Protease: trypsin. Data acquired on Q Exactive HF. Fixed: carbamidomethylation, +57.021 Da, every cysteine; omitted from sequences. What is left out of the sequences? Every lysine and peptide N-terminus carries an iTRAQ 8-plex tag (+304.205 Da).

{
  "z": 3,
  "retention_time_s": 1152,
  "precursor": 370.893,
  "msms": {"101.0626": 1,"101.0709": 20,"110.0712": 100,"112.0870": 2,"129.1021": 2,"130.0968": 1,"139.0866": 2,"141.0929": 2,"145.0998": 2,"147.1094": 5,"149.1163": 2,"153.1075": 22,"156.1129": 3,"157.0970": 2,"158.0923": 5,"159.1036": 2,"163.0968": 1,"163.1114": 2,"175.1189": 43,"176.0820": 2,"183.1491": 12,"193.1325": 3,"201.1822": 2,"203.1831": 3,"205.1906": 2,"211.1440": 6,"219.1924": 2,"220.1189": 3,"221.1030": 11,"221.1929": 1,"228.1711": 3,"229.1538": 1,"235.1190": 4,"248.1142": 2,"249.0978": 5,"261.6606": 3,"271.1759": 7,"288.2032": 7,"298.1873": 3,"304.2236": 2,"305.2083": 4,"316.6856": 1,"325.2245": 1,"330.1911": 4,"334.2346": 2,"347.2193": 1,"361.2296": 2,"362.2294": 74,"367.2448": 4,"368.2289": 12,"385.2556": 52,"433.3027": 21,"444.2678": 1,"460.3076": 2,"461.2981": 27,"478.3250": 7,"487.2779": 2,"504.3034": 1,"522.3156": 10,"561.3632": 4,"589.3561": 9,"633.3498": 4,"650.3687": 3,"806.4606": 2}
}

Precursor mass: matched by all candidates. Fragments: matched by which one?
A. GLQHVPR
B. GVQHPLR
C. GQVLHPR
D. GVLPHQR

B; GVQHPLR. Matched b and y ions stand at 2 for A, 10 for B, 5 for C and 4 for D.

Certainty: 99%
Ions assigned: 101.0709 imm. Q | 110.0712 imm. H | 112.0870 imm. R-NH3 | 158.0923 y1-NH3 | 175.1189 y1 | 183.1491 internal PL-CO | 193.1325 y3 2+ | 211.1440 internal PL | 235.1190 internal HP | 261.6606 y4 2+ | 271.1759 y2-NH3 | 288.2032 y2 | 334.2346 a1 | 362.2294 b1 | 367.2448 y3-H2O | 368.2289 y3-NH3 | 385.2556 y3 | 433.3027 a2 | 461.2981 b2 | 504.3034 y4-H2O | 522.3156 y4 | 561.3632 a3 | 589.3561 b3 | 633.3498 y5-NH3 | 650.3687 y5 | 806.4606 b5-NH3